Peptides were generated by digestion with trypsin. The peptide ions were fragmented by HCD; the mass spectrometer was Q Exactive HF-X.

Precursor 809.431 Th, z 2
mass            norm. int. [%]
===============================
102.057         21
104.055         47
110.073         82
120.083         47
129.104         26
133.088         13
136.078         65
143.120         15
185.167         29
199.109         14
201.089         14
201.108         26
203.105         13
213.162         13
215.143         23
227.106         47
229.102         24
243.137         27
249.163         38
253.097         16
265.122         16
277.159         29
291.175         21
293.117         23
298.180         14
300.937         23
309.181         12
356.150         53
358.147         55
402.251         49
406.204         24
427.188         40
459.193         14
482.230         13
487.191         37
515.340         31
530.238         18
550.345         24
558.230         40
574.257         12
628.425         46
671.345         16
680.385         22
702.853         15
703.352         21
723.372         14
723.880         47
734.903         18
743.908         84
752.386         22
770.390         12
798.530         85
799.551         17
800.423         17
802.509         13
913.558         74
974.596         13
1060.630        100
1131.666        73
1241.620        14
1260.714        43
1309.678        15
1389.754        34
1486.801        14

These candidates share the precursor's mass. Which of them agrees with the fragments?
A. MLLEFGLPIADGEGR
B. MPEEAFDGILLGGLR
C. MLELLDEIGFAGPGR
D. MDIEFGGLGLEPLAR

Answer: B, MPEEAFDGILLGGLR. Number of matched b and y ions: 2 for A, 15 for B, 2 for C and 2 for D.

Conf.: 99%
Assigned peaks:
y4	402.251
y5	515.340
y6	628.425
y8	798.530
y9	913.558
y10	1060.630
y11	1131.666
y12	1260.714
y13	1389.754
y14	1486.801
y14(2+)	743.908
b2	229.102
b3	358.147
b4	487.191
b5	558.230
y14-H2O(2+)	734.903
a2	201.108
a4	459.193
a5	530.238
p-H2O(2+)	800.423
int. PE-CO	199.109
int. EA	201.089
int. PE	227.106
int. PEE	356.150
int. PEEA	427.188
int. PEEAF	574.257
E immonium	102.057
M immonium	104.055
F immonium	120.083